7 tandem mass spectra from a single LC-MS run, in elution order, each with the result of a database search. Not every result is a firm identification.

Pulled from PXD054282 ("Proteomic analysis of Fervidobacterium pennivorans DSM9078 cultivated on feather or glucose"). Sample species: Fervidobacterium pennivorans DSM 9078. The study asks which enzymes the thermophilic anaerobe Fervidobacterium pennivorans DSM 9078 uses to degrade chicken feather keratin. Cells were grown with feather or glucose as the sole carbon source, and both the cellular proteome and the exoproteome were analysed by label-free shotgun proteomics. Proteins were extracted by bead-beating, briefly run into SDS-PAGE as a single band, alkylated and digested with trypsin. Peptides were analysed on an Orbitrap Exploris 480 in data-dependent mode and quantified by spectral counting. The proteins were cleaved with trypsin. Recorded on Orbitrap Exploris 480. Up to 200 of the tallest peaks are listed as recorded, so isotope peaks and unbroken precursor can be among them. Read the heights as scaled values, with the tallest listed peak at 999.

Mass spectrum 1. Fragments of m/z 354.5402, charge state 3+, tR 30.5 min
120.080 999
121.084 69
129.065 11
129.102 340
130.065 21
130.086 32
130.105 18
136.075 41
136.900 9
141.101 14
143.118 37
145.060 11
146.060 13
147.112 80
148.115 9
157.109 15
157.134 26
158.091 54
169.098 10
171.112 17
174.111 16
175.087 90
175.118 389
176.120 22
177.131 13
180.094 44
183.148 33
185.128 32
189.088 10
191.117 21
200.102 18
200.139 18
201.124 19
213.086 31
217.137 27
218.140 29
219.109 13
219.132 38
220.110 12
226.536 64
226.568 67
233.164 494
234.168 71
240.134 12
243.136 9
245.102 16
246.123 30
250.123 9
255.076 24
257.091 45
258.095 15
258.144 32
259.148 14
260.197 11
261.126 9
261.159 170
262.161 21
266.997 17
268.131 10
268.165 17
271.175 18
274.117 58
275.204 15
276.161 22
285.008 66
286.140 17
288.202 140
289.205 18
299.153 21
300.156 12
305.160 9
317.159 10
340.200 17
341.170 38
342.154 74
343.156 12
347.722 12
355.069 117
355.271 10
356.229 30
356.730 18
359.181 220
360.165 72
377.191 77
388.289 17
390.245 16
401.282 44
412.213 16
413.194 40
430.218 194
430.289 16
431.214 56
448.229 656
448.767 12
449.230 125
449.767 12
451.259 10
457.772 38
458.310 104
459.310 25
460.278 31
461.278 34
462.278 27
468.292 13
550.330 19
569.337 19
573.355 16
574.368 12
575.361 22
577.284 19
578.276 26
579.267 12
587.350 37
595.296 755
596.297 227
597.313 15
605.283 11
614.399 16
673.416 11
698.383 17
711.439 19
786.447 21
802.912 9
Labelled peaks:
y1 175.118
y2 288.202
y3 401.282
y4 458.310
y5 587.350
y7 786.447
y8++ 457.772
b3++ 174.111
y1-H2O 157.109
y1-NH3 158.091
y2-NH3 271.175
y5-H2O 569.337
y6-NH3 698.383
y8-H2O++ 448.767
int. EGL 300.156
Imm-F 120.080
Imm-F 13C 121.084
y1 13C 176.120
y2 13C 289.205
y4 13C 459.310
Sequences that fit:
#1 FKAQEGLLR (very likely)
Formula: C48H80N14O13
Theoretical neutral mass: 1060.6029 Da
Error: -3.9 ppm
Matched intensity: 27%
Precursor neutral mass: 1060.599 Da

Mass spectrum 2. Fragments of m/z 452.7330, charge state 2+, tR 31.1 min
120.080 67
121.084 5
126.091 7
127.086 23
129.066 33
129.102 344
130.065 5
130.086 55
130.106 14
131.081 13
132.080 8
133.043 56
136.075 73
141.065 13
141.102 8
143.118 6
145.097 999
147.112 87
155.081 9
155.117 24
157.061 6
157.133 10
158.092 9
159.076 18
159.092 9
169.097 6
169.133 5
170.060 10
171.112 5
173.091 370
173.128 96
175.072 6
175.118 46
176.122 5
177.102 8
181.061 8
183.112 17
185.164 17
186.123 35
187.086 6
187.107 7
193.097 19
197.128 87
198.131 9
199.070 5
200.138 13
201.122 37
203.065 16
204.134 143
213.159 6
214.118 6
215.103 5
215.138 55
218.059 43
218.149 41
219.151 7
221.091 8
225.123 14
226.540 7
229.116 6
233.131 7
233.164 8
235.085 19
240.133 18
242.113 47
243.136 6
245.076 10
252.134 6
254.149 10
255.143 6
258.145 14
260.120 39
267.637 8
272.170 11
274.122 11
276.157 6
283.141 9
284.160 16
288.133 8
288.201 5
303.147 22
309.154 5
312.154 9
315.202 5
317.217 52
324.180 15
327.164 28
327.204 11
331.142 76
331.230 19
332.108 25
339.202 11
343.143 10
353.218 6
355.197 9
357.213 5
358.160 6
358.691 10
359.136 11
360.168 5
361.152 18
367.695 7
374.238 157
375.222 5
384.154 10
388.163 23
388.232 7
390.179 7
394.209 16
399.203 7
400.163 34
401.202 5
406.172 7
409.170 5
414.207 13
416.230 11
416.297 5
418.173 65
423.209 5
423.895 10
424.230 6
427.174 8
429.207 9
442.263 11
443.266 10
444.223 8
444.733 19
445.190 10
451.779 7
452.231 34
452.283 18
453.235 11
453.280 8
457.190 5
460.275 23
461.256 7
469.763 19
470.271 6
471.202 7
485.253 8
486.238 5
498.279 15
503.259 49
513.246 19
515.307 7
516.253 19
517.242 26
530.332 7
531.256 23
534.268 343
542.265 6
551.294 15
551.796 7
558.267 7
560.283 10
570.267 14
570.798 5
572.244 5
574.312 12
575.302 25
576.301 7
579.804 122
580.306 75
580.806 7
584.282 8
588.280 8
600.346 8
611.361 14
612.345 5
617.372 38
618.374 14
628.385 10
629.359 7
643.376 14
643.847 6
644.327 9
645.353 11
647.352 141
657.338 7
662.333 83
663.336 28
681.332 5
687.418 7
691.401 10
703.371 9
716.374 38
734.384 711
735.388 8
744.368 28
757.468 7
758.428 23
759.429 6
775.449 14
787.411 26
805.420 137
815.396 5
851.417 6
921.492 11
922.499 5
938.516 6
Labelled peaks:
y1 147.112
y2 218.149
y3 331.230
y4 460.275
y5 575.302
y6 662.333
b2 243.136
b4 445.190
y1-H2O 129.102
y1-NH3 130.086
y2-H2O 200.138
y2-NH3 201.122
y4-H2O 442.263
y6-H2O 644.327
b2-H2O 225.123
b3-H2O 312.154
a2 215.138
precursor-NH3++ 444.223
y1-H2O 13C 130.106
y2 13C 219.151
y5 13C 576.301
y6 13C 663.336
Sequences that fit:
#1 ELSDELAK (very likely)
Formula: C38H65N9O16
Theoretical neutral mass: 903.4549 Da
Error: -3.8 ppm
Matched intensity: 14%
Precursor neutral mass: 903.451 Da

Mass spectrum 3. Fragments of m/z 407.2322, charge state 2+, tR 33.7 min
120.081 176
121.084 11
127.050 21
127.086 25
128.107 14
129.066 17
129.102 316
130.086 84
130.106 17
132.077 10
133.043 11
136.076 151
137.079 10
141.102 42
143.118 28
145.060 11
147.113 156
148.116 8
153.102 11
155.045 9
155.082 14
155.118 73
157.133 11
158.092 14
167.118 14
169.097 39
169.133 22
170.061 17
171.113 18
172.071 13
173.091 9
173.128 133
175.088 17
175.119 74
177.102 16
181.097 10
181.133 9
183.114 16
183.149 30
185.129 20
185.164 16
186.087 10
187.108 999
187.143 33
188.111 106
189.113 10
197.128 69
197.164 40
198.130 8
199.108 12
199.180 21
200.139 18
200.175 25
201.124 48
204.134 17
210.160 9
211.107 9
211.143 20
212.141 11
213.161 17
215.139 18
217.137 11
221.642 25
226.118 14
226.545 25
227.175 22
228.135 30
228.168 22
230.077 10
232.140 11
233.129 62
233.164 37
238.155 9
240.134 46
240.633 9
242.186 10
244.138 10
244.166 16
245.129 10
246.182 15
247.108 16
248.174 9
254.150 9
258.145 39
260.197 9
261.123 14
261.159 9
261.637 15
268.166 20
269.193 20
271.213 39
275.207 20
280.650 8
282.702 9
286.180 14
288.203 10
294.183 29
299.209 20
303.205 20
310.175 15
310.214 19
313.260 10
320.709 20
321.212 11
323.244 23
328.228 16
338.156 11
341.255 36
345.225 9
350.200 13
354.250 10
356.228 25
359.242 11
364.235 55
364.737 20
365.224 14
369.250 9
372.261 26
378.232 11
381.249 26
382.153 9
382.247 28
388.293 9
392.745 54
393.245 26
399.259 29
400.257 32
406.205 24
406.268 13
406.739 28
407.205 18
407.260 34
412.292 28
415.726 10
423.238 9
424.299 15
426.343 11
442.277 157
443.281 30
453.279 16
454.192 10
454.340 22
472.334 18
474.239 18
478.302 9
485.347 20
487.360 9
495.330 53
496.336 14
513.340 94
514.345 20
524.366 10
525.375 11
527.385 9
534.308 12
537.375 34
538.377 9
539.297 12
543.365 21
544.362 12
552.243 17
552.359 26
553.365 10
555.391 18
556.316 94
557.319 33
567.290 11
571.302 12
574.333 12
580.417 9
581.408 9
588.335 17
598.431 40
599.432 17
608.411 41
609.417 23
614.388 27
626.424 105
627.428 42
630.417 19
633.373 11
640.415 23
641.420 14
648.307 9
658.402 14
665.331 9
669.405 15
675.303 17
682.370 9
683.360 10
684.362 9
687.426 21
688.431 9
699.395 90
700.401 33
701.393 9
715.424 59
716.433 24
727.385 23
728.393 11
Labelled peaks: none
Sequences that fit: not identified
Precursor neutral mass: 812.450 Da

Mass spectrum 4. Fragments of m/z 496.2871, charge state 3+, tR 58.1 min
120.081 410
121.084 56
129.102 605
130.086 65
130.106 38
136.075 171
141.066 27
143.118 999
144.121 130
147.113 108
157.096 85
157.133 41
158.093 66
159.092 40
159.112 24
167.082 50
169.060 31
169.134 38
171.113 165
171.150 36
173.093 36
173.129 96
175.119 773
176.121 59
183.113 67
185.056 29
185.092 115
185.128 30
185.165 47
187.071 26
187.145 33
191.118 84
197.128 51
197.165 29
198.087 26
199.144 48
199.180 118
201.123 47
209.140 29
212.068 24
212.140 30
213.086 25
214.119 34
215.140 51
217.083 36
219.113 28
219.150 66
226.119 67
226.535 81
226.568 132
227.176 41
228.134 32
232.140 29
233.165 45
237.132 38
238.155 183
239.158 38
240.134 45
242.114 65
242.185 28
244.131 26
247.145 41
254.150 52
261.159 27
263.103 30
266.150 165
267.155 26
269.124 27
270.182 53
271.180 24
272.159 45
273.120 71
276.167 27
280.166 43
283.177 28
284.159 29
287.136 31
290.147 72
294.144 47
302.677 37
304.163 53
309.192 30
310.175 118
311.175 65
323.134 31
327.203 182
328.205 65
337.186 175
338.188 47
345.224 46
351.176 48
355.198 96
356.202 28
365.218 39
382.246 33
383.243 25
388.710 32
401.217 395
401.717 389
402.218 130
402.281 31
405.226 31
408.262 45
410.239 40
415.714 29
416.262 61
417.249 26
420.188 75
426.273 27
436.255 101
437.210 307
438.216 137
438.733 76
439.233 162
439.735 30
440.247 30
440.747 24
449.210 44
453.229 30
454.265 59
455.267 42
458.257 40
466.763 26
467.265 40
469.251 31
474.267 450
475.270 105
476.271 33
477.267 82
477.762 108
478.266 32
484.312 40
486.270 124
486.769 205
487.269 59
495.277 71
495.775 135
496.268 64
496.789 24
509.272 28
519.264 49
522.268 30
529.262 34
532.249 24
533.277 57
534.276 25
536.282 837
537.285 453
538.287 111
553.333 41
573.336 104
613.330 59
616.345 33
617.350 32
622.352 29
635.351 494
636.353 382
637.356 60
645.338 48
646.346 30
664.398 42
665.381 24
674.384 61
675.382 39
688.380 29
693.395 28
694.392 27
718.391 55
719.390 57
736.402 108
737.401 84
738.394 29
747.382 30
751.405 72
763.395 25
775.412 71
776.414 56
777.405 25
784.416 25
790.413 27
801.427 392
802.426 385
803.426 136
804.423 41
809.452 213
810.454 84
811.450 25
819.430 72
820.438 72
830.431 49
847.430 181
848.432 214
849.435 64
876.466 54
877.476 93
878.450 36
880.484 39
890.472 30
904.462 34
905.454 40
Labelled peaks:
y1 175.119
y2 304.163
y3 417.249
y4 474.267
y5 573.336
y6 674.384
b2 227.176
b4 484.312
y1-NH3 158.093
y2-NH3 287.136
b3-H2O++ 169.134
a2 199.180
y1 13C 176.121
y4 13C 475.270
y4 13C2 476.271
y6 13C 675.382
Sequences that fit:
#1 LLKEISETVGIER (very likely)
Formula: C65H115N17O22
Theoretical neutral mass: 1485.8403 Da
Error: -0.5 ppm
Matched intensity: 11%
Precursor neutral mass: 1485.839 Da

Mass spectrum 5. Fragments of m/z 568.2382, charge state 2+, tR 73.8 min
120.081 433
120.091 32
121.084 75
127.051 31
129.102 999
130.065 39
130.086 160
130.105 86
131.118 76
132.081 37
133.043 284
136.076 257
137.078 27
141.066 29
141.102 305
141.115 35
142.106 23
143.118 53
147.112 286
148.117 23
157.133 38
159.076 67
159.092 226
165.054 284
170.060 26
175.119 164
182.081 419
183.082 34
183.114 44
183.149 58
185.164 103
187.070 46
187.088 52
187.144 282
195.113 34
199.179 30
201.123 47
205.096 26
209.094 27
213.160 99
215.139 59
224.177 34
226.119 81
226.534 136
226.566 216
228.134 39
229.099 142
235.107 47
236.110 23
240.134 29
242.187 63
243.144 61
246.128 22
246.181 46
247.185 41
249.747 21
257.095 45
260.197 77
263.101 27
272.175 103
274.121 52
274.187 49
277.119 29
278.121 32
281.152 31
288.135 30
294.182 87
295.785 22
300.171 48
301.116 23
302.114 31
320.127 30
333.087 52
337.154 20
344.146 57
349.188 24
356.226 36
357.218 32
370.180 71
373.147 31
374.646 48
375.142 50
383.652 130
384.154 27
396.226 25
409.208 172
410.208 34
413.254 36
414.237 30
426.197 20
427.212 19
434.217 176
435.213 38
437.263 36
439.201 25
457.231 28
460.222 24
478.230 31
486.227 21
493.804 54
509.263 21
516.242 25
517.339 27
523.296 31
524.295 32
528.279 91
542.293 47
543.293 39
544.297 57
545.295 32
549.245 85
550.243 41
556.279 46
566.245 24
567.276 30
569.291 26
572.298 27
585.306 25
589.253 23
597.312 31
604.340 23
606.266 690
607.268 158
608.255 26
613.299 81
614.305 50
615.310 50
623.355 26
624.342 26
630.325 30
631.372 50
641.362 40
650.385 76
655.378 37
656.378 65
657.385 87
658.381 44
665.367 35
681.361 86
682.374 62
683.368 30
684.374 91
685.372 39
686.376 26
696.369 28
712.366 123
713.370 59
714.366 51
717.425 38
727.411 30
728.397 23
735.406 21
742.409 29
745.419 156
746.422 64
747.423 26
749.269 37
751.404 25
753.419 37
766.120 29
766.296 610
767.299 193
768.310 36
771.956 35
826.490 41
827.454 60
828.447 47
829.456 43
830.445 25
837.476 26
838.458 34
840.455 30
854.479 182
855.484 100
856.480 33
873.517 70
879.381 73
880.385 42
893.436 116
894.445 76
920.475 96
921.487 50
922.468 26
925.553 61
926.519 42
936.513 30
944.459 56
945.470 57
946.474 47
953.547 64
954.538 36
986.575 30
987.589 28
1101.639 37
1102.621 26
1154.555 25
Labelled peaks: none
Sequences that fit: no peptide assigned
Precursor neutral mass: 1134.462 Da
Seems to contain ions of: TLSEIIEMAK/2 at m/z 567.81, with y1 147.112, b2 215.139, y3 349.188, y4 478.230, b5 544.297, b6 657.385, y8 920.475

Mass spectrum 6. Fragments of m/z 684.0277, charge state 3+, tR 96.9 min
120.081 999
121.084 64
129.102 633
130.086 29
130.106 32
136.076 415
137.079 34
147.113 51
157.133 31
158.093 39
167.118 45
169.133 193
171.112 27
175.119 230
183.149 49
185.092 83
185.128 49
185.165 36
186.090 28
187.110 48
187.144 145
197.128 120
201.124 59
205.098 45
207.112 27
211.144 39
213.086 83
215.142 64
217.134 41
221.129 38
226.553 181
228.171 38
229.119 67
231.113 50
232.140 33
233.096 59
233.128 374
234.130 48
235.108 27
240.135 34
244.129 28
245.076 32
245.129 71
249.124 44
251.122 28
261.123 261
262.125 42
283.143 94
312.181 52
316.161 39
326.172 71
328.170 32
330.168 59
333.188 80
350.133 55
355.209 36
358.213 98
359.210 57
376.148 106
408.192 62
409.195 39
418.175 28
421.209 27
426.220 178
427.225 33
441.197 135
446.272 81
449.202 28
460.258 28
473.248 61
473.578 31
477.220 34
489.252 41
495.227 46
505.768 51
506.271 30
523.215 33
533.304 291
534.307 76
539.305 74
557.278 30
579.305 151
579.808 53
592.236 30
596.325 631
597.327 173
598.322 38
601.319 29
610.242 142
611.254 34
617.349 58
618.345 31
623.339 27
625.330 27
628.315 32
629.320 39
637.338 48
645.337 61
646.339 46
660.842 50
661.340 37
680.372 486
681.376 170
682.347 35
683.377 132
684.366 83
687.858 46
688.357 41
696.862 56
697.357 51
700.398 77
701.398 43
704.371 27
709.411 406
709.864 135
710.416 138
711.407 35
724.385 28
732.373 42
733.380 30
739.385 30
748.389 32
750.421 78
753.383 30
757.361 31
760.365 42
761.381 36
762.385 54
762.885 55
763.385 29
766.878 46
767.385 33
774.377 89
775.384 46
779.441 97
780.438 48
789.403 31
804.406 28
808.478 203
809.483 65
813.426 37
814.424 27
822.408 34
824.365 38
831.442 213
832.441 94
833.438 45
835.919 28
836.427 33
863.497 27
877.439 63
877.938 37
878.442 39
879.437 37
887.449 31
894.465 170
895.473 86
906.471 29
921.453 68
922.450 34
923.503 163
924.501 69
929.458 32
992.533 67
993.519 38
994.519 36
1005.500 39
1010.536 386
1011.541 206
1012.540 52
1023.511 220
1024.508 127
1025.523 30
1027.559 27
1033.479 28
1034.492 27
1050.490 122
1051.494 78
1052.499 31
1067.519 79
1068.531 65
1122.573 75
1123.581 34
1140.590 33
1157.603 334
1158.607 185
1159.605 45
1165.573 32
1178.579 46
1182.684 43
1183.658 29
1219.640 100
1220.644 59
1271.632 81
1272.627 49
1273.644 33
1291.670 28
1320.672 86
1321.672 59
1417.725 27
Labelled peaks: none
Sequences that fit: unassigned
Precursor neutral mass: 2049.061 Da

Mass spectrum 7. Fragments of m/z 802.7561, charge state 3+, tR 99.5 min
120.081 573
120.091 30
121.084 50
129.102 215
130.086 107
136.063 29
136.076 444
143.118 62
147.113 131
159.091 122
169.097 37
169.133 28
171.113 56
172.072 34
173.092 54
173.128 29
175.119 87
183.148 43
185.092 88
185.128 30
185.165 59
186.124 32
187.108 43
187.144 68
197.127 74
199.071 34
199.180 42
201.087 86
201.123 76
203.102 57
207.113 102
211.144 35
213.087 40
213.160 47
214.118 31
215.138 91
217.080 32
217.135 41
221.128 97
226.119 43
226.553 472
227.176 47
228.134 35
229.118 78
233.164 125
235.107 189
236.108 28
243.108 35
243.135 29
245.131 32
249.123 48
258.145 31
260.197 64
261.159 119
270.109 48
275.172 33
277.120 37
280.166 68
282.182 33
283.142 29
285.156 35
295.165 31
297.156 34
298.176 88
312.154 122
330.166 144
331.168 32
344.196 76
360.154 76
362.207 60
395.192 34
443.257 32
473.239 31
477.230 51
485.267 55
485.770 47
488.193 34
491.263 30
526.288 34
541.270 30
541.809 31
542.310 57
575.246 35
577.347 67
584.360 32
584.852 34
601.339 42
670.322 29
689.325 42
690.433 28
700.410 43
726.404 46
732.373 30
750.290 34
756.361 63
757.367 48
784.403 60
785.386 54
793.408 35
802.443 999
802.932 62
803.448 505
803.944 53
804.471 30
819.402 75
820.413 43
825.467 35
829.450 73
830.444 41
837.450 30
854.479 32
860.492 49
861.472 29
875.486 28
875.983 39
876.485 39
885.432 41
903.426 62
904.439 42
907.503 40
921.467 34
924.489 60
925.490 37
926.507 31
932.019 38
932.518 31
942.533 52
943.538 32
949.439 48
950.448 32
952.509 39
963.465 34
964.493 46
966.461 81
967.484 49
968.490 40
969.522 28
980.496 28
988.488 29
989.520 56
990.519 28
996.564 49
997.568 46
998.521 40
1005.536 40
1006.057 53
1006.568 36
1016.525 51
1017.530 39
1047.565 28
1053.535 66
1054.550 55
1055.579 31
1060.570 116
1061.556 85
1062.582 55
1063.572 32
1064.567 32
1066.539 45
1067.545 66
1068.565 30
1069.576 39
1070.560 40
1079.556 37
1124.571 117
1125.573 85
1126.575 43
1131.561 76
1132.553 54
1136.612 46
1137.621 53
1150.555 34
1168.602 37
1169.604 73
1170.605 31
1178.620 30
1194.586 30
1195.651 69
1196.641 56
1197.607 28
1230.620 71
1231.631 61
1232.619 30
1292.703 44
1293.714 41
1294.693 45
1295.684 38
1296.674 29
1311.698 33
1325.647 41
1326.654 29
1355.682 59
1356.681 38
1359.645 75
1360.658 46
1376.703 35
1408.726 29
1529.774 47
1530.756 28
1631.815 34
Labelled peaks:
y1 147.113
y2 275.172
y4 541.270
y6 756.361
y7 903.426
y8 1016.525
y9 1131.561
y10 1230.620
y11 1359.645
y13 1529.774
b2 203.102
b19++ 1066.539
y1-H2O 129.102
y1-NH3 130.086
y2-NH3 258.145
y7-H2O 885.432
y8-H2O 998.521
b2-H2O 185.092
b3-H2O 298.176
int. TIF-H2O 344.196
int. TIF 362.207
Imm-F 120.081
Imm-F 13C 121.084
y6 13C 757.367
y8 13C 1017.530
y10 13C 1231.631
y11 13C 1360.658
Sequences that fit:
#1 TTIFSLLTGLEVDLFSQEHQK (toss-up)
#2 TTIFSLLTGIEVDLFSQEHQK (toss-up)
Precursor neutral mass: 2405.246 Da